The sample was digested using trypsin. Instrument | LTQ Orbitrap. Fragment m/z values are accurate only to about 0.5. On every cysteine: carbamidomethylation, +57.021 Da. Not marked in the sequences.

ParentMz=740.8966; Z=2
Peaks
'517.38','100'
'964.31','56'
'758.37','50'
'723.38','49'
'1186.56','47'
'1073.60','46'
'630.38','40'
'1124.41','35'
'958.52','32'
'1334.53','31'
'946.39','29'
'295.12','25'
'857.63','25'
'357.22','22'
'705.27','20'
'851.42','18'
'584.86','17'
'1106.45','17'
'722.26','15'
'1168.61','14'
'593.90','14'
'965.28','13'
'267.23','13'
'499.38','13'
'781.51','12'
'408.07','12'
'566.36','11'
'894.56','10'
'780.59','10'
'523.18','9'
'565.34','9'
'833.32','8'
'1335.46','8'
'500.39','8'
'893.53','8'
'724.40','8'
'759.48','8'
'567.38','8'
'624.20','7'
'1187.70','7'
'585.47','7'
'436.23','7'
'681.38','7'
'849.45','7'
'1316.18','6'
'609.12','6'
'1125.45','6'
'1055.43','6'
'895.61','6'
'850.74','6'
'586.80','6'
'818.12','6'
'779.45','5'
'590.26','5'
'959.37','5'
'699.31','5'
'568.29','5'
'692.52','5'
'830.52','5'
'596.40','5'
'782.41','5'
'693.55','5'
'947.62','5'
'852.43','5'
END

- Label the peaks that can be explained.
  - 357.22: y_3
- 517.38: y_4
- 630.38: y_5
- 758.37: y_6
- 857.63: y_7
- 958.52: y_8
- 1073.60: y_9
- 1186.56: y_10
- 593.90: y_10 2+
- 295.12: b_2
- 408.07: b_3
- 523.18: b_4
- 624.20: b_5
- 723.38: b_6
- 851.42: b_7
- 1124.41: b_9
- 1334.53: b_11
- 1168.61: y_10-H2O
- 584.86: y_10-H2O 2+
- 705.27: b_6-H2O
- 833.32: b_7-H2O
- 946.39: b_8-H2O
- 1106.45: b_9-H2O
- 267.23: a_2
- 596.40: a_5
- 724.40: b_6 iso1
- 759.48: y_6 iso1
- 852.43: b_7 iso1
- 959.37: y_8 iso1
- 1125.45: b_9 iso1
- 1187.70: y_10 iso1
- 1335.46: b_11 iso1

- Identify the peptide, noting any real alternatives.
  FFLDTVQICPLK
Chance of being right: 99%

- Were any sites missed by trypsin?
  None were missed.

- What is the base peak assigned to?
  The ion at m/z 517.38 is y_4, corresponding to the last 4 residues (CPLK), charge 1+.

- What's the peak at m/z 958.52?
  Peak at m/z 958.52, assigned y_8: the last 8 residues (TVQICPLK), charge 1+.